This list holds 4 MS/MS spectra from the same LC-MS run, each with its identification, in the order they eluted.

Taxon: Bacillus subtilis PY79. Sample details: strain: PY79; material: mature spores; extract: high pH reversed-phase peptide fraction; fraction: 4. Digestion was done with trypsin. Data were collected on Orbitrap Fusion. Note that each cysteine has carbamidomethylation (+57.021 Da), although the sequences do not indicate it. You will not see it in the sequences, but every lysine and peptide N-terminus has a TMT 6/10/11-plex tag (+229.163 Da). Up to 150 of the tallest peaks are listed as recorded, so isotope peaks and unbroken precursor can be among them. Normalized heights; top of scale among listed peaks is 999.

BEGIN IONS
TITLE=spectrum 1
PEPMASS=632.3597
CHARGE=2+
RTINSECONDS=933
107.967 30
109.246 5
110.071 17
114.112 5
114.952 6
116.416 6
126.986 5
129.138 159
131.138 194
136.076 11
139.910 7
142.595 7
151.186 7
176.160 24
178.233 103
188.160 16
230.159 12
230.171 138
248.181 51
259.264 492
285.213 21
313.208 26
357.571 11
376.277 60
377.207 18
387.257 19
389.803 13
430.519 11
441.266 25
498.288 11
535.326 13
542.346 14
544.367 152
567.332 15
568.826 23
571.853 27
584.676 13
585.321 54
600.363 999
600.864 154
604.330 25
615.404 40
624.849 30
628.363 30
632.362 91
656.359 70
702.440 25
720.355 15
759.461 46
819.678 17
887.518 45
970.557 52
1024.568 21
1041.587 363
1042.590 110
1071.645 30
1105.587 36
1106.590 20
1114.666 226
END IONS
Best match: M[Oxidation]QGSAPAK
Chance of being right: 90%
Molecular formula: C48[13C]8H96N12[15N]2O16S | Explained intensity: 54% | Cleavages seen: 6 of 7
Peak annotations: 129.14: tag reporter, 131.14: tag reporter, 230.17: intact tag, 376.28: y1, 377.21: b1, 441.27: b2-CH4SO, 498.29: b3-CH4SO, 544.37: y3, 585.32: b4-CH4SO, 600.36: precursor-CH4SO 2+, 600.86: precursor-CH4SO 2+ isotope, 615.40: y4, 632.36: precursor 2+, 656.36: b5-CH4SO, 702.44: y5, 720.36: b5, 759.46: y6, 887.52: y7

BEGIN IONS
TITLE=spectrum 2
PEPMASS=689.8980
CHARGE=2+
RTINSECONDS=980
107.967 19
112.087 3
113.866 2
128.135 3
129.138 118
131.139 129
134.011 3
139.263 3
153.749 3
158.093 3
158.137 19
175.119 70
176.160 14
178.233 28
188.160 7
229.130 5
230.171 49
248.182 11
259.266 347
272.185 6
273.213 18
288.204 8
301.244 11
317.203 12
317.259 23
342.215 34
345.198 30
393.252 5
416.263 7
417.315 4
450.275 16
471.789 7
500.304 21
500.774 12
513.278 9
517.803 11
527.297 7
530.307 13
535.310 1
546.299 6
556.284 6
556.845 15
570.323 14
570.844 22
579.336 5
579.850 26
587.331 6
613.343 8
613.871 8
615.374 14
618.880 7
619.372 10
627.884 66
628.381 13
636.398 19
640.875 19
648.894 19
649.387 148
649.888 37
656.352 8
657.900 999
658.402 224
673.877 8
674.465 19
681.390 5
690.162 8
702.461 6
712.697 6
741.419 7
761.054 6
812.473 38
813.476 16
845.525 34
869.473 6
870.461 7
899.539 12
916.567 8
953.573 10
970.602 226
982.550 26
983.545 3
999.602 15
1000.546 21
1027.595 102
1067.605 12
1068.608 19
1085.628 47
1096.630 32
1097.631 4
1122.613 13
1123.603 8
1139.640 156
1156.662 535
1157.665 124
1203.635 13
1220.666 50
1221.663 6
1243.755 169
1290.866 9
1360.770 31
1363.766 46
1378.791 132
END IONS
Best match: DKM[Oxidation]NQLR
Chance of being right: 90%
Molecular formula: C52[13C]8H105N15[15N]2O17S | Explained intensity: 46% | Cleavages seen: 6 of 6
Peak annotations: 112.09: R-NH3 immonium, 128.14: tag reporter, 129.14: tag reporter, 131.14: tag reporter, 158.09: y1-NH3, 175.12: y1, 230.17: intact tag, 288.20: y2, 317.20: a1, 345.20: b1, 416.26: y3, 513.28: y4-NH3, 517.80: y6 2+, 530.31: y4, 546.30: b5 2+, 613.34: y5-CH4SO, 657.90: precursor-CH4SO 2+, 658.40: precursor-CH4SO 2+ isotope, 674.47: a2, 681.39: precursor-NH3 2+, 702.46: b2, 899.54: b4-CH4SO, 970.60: y6-CH4SO, 1027.60: b5-CH4SO, 1378.79: precursor

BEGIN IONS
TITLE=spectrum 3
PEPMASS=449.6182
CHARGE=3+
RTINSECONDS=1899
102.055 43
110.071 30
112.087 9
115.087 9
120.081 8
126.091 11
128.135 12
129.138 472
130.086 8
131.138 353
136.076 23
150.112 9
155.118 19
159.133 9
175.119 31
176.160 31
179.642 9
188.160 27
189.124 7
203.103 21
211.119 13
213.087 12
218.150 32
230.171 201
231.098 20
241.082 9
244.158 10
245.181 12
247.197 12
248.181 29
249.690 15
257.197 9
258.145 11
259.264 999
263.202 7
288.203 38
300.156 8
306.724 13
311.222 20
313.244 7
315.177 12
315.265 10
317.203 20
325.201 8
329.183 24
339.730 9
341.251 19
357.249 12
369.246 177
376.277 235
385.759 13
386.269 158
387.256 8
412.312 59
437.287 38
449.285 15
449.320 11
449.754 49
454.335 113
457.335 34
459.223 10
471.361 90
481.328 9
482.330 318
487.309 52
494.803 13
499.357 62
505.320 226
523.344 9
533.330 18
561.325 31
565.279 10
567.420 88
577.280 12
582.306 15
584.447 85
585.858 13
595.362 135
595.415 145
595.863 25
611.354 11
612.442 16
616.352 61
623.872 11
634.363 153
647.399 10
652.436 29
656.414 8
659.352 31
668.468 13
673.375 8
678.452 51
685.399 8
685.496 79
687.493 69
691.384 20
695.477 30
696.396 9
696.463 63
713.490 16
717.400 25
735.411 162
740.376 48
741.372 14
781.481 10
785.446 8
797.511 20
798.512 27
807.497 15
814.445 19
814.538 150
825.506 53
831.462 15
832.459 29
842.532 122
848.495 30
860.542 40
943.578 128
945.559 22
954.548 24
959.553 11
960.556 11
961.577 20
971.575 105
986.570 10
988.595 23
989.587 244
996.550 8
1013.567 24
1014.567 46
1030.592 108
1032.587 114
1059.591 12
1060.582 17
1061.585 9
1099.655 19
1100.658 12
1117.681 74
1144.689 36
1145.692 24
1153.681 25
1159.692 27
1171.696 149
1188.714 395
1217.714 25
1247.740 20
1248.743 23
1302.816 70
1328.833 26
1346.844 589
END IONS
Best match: RLITEEK
Chance of being right: 99%
Molecular formula: C54[13C]8H109N13[15N]2O17 | Explained intensity: 49% | Cleavages seen: 6 of 6
Peak annotations: 102.06: E immonium, 112.09: R-NH3 immonium, 128.14: tag reporter, 129.14: tag reporter, 131.14: tag reporter, 230.17: intact tag, 244.16: y2-H2O 2+, 306.72: b3 2+, 357.25: b4 2+, 376.28: y1, 386.27: b1, 471.36: a2, 482.33: b2-NH3, 487.31: y2-H2O, 499.36: b2, 505.32: y2, 584.45: a3, 595.42: b3-NH3, 612.44: b3, 616.35: y3-H2O, 634.36: y3, 685.50: a4, 695.48: b4-H2O, 696.46: b4-NH3, 713.49: b4, 717.40: y4-H2O, 735.41: y4, 814.54: a5, 825.51: b5-NH3, 831.46: y5-NH3, 842.53: b5, 848.50: y5, 943.58: a6, 954.55: b6-NH3, 961.58: y6, 971.58: b6, 1346.84: precursor

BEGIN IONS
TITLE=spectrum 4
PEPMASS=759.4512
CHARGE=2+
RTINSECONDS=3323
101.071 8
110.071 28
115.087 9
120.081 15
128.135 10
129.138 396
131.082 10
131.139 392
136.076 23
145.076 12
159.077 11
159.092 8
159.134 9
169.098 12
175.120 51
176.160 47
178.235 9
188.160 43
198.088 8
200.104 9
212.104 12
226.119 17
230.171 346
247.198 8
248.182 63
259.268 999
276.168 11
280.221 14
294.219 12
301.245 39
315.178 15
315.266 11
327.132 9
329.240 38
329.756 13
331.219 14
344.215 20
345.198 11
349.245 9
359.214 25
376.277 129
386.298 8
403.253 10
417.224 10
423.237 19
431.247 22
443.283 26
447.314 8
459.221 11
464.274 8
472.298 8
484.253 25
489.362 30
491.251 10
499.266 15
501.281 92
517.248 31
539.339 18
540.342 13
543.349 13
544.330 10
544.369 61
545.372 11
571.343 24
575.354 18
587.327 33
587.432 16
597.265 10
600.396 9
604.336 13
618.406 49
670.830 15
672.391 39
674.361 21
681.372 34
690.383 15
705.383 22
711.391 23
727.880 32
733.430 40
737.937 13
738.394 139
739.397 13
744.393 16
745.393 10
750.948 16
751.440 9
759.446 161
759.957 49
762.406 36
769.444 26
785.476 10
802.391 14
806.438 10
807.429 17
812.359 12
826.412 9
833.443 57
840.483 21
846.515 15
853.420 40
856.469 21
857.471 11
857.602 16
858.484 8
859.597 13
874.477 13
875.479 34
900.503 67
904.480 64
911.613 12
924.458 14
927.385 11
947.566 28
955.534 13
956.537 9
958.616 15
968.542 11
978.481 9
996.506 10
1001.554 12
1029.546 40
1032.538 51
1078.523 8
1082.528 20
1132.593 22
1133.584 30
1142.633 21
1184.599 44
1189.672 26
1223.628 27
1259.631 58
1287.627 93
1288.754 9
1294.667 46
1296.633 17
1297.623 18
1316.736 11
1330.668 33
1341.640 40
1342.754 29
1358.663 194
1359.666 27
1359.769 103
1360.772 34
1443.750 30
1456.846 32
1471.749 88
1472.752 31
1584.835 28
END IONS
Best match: VNQTIDELK
Chance of being right: 90%
Molecular formula: C61[13C]8H118N14[15N]2O21 | Explained intensity: 30% | Cleavages seen: 8 of 8
Peak annotations: 101.07: Q immonium, 128.14: tag reporter, 129.14: tag reporter, 131.14: tag reporter, 230.17: intact tag, 301.25: a1, 329.24: b1, 376.28: y1, 443.28: b2, 489.36: y2, 543.35: a3, 571.34: b3, 600.40: y3-H2O, 618.41: y3, 672.39: b4, 733.43: y4, 750.95: precursor-NH3 2+, 785.48: b5, 846.52: y5, 900.50: b6, 947.57: y6, 1001.55: a7, 1029.55: b7, 1142.63: b8, 1189.67: y8